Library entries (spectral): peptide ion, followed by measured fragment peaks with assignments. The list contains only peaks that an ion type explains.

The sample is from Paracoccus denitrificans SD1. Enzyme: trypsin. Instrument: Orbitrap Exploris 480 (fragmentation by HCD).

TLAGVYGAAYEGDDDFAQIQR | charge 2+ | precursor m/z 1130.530
175.119	176	y1
187.144	238	a2
215.139	243	b2
228.134	95	internal AGV
268.166	49	b3-H2O
286.177	108	b3
292.129	87	internal YGA
303.177	206	y2
325.186	170	b4-H2O
341.219	74	internal LAGV
343.198	358	b4
363.166	66	internal YGAA
391.196	46	internal AGVY
414.271	354	a5
416.262	169	y3
424.255	217	b5-H2O
442.265	186	b5
544.319	147	y4
587.320	173	b6-H2O
605.328	68	b6
615.356	163	y5
644.337	108	b7-H2O
715.375	144	b8-H2O
733.387	57	b8
762.424	388	y6
786.413	97	b9-H2O
804.425	77	b9
877.453	252	y7
992.477	222	y8
1107.504	109	y9
1164.528	745	y10
1276.545	60	y11-NH3
1293.570	620	y11
1456.636	830	y12
1527.668	703	y13
1598.710	298	y14
1655.733	999	y15
1800.779	50	y16-H2O
1818.794	854	y16
1974.895	70	y18
2045.930	57	y19
Confidence in the match: 0.99

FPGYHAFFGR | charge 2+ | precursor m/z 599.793
110.072	169	imm(H)
120.081	798	imm(F)
127.087	57	internal PG-CO
136.076	99	imm(Y)
155.081	131	internal PG
175.119	173	y1
191.118	184	internal AF-CO
209.104	57	internal HA
217.133	185	a2
219.113	126	internal AF
232.140	62	y2
245.130	85	b2
302.150	108	b3
318.145	85	internal PGY
367.690	243	y6++
379.207	69	y3
449.220	75	y7++
455.201	66	internal PGYH
469.222	52	y8-NH3++
477.733	138	y8++
526.260	999	y9++
590.786	56	parent-H2O++
591.286	64	parent-NH3++
597.315	410	y5
734.373	383	y6
897.434	106	y7
954.458	385	y8
1051.510	92	y9
Confidence in the match: 0.99